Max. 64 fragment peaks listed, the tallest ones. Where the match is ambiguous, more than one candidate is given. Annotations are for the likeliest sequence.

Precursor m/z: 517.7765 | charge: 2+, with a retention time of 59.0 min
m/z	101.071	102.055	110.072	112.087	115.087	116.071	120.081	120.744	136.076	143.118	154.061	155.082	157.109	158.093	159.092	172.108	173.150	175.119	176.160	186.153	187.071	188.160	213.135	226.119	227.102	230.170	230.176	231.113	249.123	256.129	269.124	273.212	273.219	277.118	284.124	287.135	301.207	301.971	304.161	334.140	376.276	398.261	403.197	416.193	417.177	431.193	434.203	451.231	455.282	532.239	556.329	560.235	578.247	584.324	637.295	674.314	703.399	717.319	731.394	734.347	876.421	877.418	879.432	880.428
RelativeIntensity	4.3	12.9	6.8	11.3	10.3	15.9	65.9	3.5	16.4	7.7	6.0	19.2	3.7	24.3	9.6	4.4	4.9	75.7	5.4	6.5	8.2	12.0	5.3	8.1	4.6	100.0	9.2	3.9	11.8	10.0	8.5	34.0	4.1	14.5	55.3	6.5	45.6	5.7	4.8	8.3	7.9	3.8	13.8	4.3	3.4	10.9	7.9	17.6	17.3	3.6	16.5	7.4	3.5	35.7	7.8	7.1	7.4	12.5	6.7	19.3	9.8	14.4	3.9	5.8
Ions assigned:
175.119  y1
304.161  y2
451.231  y3
637.295  y5
734.347  y6
301.207  b1
398.261  b2
455.282  b3
584.324  b4
731.394  b5
157.109  y1-H2O
158.093  y1-NH3
287.135  y2-NH3
434.203  y3-NH3
717.319  y6-NH3
273.212  a1
556.329  a4
703.399  a5
155.082  int. PG
187.071  int. GE
249.123  int. EF-CO
277.118  int. EF
284.124  int. PGE
334.140  int. GEF
431.193  int. PGEF
560.235  int. PGEFE
102.055  Imm-E
112.087  Imm-R-NH3
120.081  Imm-F
230.170  cleaved tag
Sequence: (tmt)-APGEFER
P(correct): 99%
Not ruled out: none found
Modified residues: a TMT 6/10/11-plex tag on the N-terminus
Error: -1.1 ppm
Share of listed intensity explained: 73%
Cleavages seen: 6 of 6
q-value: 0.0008
Protein: DNA topoisomerase 2 (Top2, P15348)
Taxon: Drosophila melanogaster
Specificity: one end was not made by the enzyme
Order not fixed by the main ion series: none

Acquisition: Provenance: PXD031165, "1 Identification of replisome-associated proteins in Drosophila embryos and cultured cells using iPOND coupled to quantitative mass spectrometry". Source organism: Drosophila melanogaster. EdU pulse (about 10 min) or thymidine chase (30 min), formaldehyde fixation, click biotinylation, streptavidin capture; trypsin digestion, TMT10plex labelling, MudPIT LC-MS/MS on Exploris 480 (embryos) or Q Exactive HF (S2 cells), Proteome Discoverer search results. Proteolysis: trypsin. Fragmentation type: HCD.